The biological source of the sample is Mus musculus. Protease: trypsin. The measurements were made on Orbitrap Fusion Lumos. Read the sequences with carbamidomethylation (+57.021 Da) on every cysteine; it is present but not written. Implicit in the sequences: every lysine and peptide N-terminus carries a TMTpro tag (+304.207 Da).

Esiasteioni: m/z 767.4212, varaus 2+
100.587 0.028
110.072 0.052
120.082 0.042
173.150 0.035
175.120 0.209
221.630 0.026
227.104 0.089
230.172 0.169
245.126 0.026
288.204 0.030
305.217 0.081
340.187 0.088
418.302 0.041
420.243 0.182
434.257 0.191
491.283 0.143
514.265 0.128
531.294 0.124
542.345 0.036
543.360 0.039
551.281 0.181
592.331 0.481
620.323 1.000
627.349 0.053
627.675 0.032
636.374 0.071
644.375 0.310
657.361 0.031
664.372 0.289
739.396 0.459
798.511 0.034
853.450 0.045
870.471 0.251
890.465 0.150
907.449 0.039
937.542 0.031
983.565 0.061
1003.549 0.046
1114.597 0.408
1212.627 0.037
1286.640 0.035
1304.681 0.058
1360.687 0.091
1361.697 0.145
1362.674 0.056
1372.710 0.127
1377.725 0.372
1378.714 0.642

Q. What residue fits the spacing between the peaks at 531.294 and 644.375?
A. The gap comes to 113.081. The residue that fits is leucine or isoleucine (L/I), residue mass 113.084.

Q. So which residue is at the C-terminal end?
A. Arginine, written R.

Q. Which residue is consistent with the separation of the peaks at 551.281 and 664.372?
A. Measured gap 113.091 versus residue mass 113.084: a match to leucine or isoleucine (L/I).

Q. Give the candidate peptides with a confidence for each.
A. DMLPELPSATR (confident, 99%)

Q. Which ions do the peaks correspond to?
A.
y1 175.120
cleaved tag 305.217
internal LPE 340.187
b1 420.243
y5-NH3 514.265
y5 531.294
b2 551.281
y6-NH3 627.349
a3 636.374
y6 644.375
b3 664.372
y8-NH3 853.450
y8 870.471
b5 890.465
b6 1003.549
y10 1114.597

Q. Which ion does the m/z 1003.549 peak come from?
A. m/z 1003.549 represents b6, namely the first 6 residues (DMLPEL), charge 1+.

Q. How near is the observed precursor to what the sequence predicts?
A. Compared with the calculated m/z (767.4169), the error amounts to +5.6 ppm.

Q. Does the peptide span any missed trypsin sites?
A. None were missed.